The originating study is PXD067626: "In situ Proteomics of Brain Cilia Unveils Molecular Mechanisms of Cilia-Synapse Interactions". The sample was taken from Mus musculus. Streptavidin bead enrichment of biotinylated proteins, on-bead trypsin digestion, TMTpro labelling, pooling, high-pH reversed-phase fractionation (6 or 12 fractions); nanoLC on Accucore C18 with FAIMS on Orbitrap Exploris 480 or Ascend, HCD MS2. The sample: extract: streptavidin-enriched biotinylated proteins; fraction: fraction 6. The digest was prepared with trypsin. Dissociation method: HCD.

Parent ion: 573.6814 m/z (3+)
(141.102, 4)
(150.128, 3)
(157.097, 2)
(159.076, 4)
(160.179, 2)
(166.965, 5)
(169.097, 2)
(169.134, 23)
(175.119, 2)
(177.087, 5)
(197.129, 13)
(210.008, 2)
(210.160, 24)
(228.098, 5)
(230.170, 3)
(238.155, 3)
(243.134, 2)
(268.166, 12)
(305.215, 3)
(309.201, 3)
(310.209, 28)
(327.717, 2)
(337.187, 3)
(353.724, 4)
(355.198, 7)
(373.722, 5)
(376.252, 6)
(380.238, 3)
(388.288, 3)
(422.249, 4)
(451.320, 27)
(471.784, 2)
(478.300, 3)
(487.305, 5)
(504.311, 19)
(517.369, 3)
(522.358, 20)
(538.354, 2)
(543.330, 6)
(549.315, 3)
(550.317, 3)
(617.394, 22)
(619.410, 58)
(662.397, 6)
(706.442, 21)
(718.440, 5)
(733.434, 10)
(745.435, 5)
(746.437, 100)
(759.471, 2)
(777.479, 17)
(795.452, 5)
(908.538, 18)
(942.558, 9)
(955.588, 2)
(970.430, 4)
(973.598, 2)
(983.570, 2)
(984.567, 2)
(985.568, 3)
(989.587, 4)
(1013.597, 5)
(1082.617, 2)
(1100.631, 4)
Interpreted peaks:
746.437  b4
619.410  y3
310.209  y3++
451.320  y1
169.134  int. PV-CO
617.394  b3
706.442  y4
522.358  y2
504.311  b2
777.479  y5
197.129  int. PV
268.166  int. PVA
942.558  b6
355.198  int. PVAS
376.252  b1
1013.597  b7
487.305  y7++
718.440  a4
141.102  int. PA-CO
1100.631  b8
353.724  y4++
159.076  int. AS
380.238  y5-H2O++
478.300  y7-H2O++
305.215  tag ion
973.598  y7
759.471  y5-H2O
169.097  int. PA
1082.617  b8-H2O
243.134  int. LE
955.588  y7-H2O
Hits: {"(+304.21)-AQLEPVASPAK(+304.21)": 0.99}
Chemical formula: C65[13C]14H133N15[15N]4O22 | Precursor mass error: +0.0 ppm | Bond coverage: 9 of 10 | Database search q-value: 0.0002 | Organism: Mus musculus | Observed mass: 1718.022 Da | Order not shown by the fragments: P5-V6